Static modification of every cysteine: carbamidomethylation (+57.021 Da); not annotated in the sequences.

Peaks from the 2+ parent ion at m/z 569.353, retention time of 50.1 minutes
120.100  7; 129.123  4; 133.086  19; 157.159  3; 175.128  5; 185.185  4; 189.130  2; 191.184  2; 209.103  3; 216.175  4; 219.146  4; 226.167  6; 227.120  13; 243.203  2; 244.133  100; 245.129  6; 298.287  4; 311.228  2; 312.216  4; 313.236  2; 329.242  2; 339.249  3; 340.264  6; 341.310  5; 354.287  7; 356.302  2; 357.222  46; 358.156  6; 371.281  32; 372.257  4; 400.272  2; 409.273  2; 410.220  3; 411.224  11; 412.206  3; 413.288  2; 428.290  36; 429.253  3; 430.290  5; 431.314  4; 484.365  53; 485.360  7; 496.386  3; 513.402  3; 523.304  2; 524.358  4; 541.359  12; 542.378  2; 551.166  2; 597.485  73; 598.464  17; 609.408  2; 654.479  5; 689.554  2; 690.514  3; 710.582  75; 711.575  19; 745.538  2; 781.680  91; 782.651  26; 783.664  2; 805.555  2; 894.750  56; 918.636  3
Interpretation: DQLAILLPVR
Posterior probability: 60%
Neutral mass: 1136.691 Da
Peak annotations: no assignments

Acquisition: Ions fragmented via HCD. The peptides are synthetic standards.